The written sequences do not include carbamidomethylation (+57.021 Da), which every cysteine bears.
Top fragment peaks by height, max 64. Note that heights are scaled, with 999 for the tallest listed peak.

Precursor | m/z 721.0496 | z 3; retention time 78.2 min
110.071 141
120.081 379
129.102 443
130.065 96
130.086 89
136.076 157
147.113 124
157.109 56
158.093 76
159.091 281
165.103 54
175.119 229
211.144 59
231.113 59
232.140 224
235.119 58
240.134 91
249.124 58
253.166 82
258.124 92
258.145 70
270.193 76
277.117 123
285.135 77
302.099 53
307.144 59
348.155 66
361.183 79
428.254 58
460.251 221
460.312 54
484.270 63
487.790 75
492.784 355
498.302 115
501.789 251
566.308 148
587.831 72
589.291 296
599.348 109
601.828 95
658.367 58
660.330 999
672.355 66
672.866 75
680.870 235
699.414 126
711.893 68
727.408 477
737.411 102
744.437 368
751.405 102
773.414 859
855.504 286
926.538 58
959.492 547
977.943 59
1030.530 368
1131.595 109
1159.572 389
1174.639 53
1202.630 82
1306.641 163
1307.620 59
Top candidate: LRVETQKFEAWLAEVEGR
Assignment confidence: firm, 99%
Also possible: nothing close
Modified residues: none
Monoisotopic mass: 2160.1328 Da
Precursor mass error: -2.7 ppm
Matched intensity: 70%
Protein: Formin-binding protein 1 (FNBP1, Q96RU3)
Residues: 468-485
Protein's organism: Homo sapiens
Precursor neutral mass: 2160.127 Da
Interpreted peaks: y6 660.330, y7 773.414, y8 959.492, b6 727.408, y10 1159.572, immonium F 120.081, y9 1030.530, b8-18(2+) 492.784, y5 589.291, b7 855.504, immonium W 159.091, b8(2+) 501.789, y1 175.119, y2 232.140, y4 460.251, y11 1306.641, b9(2+) 566.308, a6 699.414, internal FE 277.117, b4 498.302, b5 599.348, b12(2+) 751.405, b10(2+) 601.828, internal AW 258.124, b2-17 253.166, y3 361.183, b2 270.193, y1-17 158.093, internal FEA 348.155, b7(2+) 428.254, internal FE-28 249.124, y1-18 157.109

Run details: Organism(s): Homo sapiens. The sample: clinical group: histologically normal; time: adult; material: B cells; extract: SDS-PAGE gel protein fractionation; method: gel fractionation, LTQ Orbitrap Elite; fraction: 11. Peptides were produced with trypsin as the protease. Dissociation method: HCD.